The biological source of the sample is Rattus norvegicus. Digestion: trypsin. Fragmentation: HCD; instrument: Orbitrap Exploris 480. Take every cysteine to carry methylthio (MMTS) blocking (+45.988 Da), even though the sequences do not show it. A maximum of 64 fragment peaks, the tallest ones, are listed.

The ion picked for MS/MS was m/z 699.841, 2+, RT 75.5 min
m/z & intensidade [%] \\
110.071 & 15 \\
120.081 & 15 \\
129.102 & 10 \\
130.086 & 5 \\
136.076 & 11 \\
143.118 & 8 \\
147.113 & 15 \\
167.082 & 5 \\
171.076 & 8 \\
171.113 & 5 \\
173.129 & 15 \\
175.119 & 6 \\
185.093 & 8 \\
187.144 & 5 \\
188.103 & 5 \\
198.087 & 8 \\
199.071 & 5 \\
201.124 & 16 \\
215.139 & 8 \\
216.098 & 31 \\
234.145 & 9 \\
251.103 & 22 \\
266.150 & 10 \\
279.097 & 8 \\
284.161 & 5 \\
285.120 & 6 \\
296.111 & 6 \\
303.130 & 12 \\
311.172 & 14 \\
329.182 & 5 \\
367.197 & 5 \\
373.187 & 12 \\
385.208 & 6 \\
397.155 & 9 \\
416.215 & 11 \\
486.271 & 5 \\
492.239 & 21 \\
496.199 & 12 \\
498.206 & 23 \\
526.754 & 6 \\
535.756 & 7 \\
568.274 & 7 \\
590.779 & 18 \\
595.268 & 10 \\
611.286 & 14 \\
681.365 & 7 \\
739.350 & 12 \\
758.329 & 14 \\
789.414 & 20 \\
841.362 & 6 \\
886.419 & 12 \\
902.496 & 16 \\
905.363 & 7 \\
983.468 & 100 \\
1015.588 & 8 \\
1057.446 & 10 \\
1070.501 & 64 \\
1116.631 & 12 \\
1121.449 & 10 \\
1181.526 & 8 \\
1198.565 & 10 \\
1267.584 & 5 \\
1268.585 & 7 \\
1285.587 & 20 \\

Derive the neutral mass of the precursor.
Subtract 1.00728 from the m/z and multiply the result by 2: 1397.667 Da.

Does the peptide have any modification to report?
Negative.

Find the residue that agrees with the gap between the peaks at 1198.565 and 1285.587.
The gap is 87.022, which matches serine (S), residue mass 87.032.

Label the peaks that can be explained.
147.11 (y1), 296.11 (y2), 397.16 (y3), 498.21 (y4), 611.29 (y5), 739.35 (y6), 886.42 (y7), 983.47 (y8), 492.24 (y8(2+)), 1070.50 (y9), 535.76 (y9(2+)), 1198.57 (y10), 1285.59 (y11), 201.12 (b2), 329.18 (b3), 416.22 (b4), 129.10 (y1-H2O), 130.09 (y1-NH3), 526.75 (y9-H2O(2+)), 1181.53 (y10-NH3), 590.78 (y10-H2O(2+)), 1267.58 (y11-H2O), 311.17 (b3-H2O), 173.13 (a2), 167.08 (internal SP-H2O), 185.09 (internal SP), 187.14 (internal IT-CO), 188.10 (internal SQ-CO), 198.09 (internal SQ-H2O), 215.14 (internal IT), 216.10 (internal SQ), 285.12 (internal SQS-H2O), 303.13 (internal SQS), 373.19 (internal PFQ), 486.27 (internal PFQI), 120.08 (F immonium), 1268.59 (y11-H2O iso1)

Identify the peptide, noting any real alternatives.
ISQSPFQITTCK
Confidence: very strong

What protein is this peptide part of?
Angiogenin ribonuclease 2 (Ang2, Q5GAM5), residues 94 to 105; it is shared, with other genes numbering 2.

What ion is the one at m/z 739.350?
The m/z 739.350 peak is y6, meaning the last 6 residues (QITTCK), charge 1+.

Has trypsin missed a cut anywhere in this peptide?
Zero.

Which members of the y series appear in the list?
y1, y2, y3, y4, y5, y6, y7, y8, y9, y10 and y11.